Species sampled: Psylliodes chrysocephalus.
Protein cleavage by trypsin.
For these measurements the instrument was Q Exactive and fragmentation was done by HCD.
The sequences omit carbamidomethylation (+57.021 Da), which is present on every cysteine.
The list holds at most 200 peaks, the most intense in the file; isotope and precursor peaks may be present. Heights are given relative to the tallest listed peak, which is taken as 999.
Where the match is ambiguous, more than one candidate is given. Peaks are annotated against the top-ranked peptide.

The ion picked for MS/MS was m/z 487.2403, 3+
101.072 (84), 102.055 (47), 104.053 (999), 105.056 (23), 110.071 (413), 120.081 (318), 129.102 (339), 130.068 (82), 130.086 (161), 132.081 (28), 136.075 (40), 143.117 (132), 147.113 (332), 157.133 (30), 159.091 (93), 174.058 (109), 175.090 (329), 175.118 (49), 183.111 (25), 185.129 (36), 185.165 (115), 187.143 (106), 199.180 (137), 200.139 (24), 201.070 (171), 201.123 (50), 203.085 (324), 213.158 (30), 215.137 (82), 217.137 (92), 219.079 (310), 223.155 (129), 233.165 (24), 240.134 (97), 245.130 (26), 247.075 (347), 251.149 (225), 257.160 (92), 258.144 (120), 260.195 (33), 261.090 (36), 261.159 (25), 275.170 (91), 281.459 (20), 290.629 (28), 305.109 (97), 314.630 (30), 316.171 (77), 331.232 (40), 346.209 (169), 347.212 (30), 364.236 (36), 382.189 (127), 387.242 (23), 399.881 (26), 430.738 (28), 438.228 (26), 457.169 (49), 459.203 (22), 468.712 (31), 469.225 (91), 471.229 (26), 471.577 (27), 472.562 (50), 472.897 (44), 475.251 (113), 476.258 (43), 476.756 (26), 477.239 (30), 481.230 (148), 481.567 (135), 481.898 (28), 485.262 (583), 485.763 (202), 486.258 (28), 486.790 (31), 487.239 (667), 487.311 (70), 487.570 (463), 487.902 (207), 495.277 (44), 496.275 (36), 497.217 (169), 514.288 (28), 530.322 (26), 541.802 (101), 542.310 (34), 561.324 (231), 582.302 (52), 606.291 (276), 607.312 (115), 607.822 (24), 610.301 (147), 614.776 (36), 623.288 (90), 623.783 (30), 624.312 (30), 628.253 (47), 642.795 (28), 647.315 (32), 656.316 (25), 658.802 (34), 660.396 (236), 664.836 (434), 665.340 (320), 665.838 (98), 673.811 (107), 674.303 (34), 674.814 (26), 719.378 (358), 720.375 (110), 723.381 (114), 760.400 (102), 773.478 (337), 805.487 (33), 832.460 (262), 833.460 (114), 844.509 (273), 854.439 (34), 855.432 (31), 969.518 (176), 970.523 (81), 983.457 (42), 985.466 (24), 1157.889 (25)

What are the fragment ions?
| m/z | ion |
|---|---|
| 147.113 | y1 +K |
| 275.170 | y2 +Q |
| 346.209 | y3 +A |
| 475.251 | y4 +E |
| 606.291 | y5 +M |
| 719.378 | y6 +L |
| 832.460 | y7 +L |
| 969.518 | y8 +H |
| 485.262 | y8 2+ |
| 541.802 | y9 2+ +I |
| 664.836 | y11 2+ +DM |
| 247.075 | b2 +MD |
| 628.253 | b5 +MIH |
| 314.630 | b5 2+ |
| 985.466 | b8 +LLM |
| 129.102 | y1-H2O |
| 130.086 | y1-NH3 |
| 257.160 | y2-H2O |
| 258.144 | y2-NH3 |
| 219.079 | a2 |
| 487.239 | p 3+ |
| 217.137 | int MI-CO |
| 223.155 | int IH-CO |
| 245.130 | int MI |
| 251.149 | int IH |
| 261.090 | int ME |
| 364.236 | int IHL |
| 382.189 | int MIH |
| 495.277 | int MIHL |
| 497.217 | int DMIH |
| 101.072 | immonium Q |
| 102.055 | immonium E |
| 104.053 | immonium M |
| 110.071 | immonium H |
| 105.056 | immonium M isotope |
| 347.212 | y3 isotope |
| 476.258 | y4 isotope |
| 485.763 | y8 2+ isotope |
| 487.570 | p 3+ isotope |
| 487.902 | p 3+ 2nd isotope |
| 665.340 | y11 2+ isotope |
| 665.838 | y11 2+ 2nd isotope |
| 833.460 | y7 isotope |
| 970.523 | y8 isotope |

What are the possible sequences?
MDMIHLLMEAQK
Est. probability: 99%

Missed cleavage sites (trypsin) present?
No missed cleavages.

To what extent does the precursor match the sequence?
The m/z should be 487.2417 in theory, so the error is -2.9 ppm.